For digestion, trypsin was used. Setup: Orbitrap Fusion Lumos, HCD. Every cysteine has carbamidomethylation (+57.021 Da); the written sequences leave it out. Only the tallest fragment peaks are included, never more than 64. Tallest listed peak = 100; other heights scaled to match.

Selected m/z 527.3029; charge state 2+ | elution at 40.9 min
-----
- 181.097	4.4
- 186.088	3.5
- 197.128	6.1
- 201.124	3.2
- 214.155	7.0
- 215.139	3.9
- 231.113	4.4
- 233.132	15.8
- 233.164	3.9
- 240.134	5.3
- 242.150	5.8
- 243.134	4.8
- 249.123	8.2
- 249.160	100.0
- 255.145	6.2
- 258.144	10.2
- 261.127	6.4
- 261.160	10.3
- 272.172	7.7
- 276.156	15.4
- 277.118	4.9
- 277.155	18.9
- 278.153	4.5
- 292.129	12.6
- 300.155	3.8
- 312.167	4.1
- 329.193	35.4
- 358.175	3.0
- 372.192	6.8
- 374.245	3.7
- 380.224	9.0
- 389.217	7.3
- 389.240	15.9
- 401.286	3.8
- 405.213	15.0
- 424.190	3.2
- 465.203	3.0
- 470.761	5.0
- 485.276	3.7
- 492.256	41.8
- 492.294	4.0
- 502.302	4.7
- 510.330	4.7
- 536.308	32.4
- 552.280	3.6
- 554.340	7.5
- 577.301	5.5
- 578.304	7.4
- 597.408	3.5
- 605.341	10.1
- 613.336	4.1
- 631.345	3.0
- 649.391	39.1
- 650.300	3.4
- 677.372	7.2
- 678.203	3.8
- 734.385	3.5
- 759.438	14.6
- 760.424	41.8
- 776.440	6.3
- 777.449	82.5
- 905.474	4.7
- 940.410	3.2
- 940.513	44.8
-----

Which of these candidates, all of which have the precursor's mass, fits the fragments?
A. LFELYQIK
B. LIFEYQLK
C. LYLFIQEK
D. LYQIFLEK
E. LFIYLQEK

Pick D, LYQIFLEK. For the b and y ions, the match counts are 3 for A, 3 for B, 5 for C, 9 for D and 5 for E.

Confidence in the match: 99%
Matched peaks:
| m/z | ion |
|---|---|
| 214.155 | internal-QI-CO |
| 215.139 | internal-LE-CO |
| 233.164 | internal-IF-CO |
| 242.150 | internal-QI |
| 243.134 | internal-LE |
| 249.160 | a2+ |
| 258.144 | y2-H2O+ |
| 261.160 | internal-IF |
| 276.156 | y2+ |
| 277.155 | b2+ |
| 292.129 | internal-YQ |
| 374.245 | internal-IFL |
| 380.224 | y6-H2O++ |
| 389.217 | internal-QIF |
| 389.240 | y3+ |
| 405.213 | b3+ |
| 470.761 | y7++ |
| 502.302 | internal-QIFL |
| 536.308 | y4+ |
| 552.280 | internal-YQIF |
| 649.391 | y5+ |
| 759.438 | y6-H2O+ |
| 777.449 | y6+ |
| 940.513 | y7+ |